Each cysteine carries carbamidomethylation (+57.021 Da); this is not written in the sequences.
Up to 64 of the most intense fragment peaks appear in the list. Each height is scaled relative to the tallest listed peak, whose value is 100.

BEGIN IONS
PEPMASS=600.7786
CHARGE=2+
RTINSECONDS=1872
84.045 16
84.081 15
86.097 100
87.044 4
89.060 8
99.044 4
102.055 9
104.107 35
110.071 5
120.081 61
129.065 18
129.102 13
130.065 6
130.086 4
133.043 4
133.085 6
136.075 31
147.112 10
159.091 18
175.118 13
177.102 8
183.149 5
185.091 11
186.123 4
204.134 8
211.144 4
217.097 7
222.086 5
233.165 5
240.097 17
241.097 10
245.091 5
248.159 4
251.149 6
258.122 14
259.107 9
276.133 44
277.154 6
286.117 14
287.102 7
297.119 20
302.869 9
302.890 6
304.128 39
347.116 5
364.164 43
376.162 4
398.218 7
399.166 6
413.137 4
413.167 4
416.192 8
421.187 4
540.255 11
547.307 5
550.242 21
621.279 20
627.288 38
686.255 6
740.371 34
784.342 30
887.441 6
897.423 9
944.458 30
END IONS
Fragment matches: {"86.097": "imm. L/I", "120.081": "imm. F", "276.133": "a2", "364.164": "y3", "304.128": "b2", "136.075": "imm. Y", "784.342": "y6", "550.242": "y4", "621.279": "y5", "129.065": "a1", "159.091": "imm. W", "84.081": "imm. K-NH3", "258.122": "internal AW", "286.117": "b2-H2O", "129.102": "y1-H2O", "147.112": "y1", "897.423": "y7", "204.134": "y2", "287.102": "b2-NH3", "277.154": "internal LY", "347.116": "internal WC", "133.043": "imm. C(cam)", "130.086": "y1-NH3", "186.123": "y2-H2O", "421.187": "internal YAW"}
Proposed sequence: [+42.0106]-NFLYAWCGK (about even)
Measured neutral mass: 1199.543 Da

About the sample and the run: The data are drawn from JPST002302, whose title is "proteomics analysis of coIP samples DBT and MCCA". The biological source of the sample is Mus musculus. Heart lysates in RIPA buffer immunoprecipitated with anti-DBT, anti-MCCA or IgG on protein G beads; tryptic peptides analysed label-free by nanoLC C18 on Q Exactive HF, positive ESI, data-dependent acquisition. Recorded for this sample: treatment: anti-MCCA antibody pull-down. Cleavage enzyme: trypsin. The peptide ions were fragmented by HCD.